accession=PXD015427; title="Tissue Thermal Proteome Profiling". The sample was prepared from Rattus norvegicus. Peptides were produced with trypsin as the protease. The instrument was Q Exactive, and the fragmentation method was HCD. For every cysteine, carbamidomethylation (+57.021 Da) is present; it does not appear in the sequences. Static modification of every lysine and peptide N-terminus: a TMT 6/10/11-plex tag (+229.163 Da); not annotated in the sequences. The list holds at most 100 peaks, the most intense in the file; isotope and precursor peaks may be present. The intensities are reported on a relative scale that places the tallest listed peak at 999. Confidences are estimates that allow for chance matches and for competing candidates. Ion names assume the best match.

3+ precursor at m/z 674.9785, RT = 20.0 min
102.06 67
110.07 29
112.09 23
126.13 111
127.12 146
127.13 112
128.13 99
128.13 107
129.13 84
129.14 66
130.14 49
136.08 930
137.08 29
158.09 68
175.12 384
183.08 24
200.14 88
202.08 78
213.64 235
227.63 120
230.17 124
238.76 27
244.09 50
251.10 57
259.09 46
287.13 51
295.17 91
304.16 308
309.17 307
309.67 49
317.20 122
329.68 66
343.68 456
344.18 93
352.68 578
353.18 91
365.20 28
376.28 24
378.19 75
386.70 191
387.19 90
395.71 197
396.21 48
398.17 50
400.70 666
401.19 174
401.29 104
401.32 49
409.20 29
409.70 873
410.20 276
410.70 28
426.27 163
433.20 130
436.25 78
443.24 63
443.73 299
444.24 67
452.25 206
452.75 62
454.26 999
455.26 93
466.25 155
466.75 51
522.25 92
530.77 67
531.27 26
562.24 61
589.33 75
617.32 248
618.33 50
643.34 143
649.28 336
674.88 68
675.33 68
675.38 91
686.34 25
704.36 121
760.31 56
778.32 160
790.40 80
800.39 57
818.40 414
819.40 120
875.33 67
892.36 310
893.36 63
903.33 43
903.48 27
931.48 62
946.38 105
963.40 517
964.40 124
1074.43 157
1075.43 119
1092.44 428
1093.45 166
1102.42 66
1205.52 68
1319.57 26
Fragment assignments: 102.06 is immonium E, 110.07 is immonium H, 112.09 is immonium R-17, 126.13 is reporter ion, 127.12 is reporter ion, 127.13 is reporter ion, 128.13 is reporter ion, 128.13 is reporter ion, 129.13 is reporter ion, 129.14 is reporter ion, 130.14 is reporter ion, 136.08 is immonium Y, 137.08 is immonium Y iso1, 158.09 is y1-17, 175.12 is y1, 202.08 is internal-SN, 227.63 is b2^2, 230.17 is tag ion, 244.09 is internal-NE, 251.10 is internal-YS, 259.09 is internal-EE, 287.13 is y2-17, 304.16 is y2, 309.17 is b3^2, 309.67 is b3^2 iso1, 317.20 is b1, 343.68 is b4-18^2, 344.18 is b4-18^2 iso1, 352.68 is b4^2, 353.18 is b4^2 iso1, 400.70 is b5-18^2, 401.19 is b5-17^2, 409.70 is b5^2, 426.27 is a2, 433.20 is y3, 436.25 is b2-18, 454.26 is b2, 455.26 is b2 iso1, 466.25 is b6^2, 466.75 is b6^2 iso1, 522.25 is b7-17^2, 530.77 is b7^2, 531.27 is b7^2 iso1, 562.24 is y4, 589.33 is a3, 617.32 is b3, 618.33 is b3 iso1, 649.28 is y5, 686.34 is b4-18, 704.36 is b4, 760.31 is y6-18, 778.32 is y6, 790.40 is a5, 800.39 is b5-18, 818.40 is b5, 819.40 is b5 iso1, 875.33 is y7-17, 892.36 is y7, 893.36 is y7 iso1, 903.48 is a6, 931.48 is b6, 946.38 is y8-17, 963.40 is y8, 964.40 is y8 iso1, 1074.43 is y9-18, 1075.43 is y9-18 iso1, 1092.44 is y9, 1093.45 is y9 iso1, 1205.52 is y10, 1319.57 is y11
Matches: {"SHYSNIEANESEEER": "99%"}
Mods: only the fixed ones; Error: +0.4 ppm; Matched intensity: 81%; Bond coverage: 14 of 14; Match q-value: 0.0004; Neutral mass: 2021.914 Da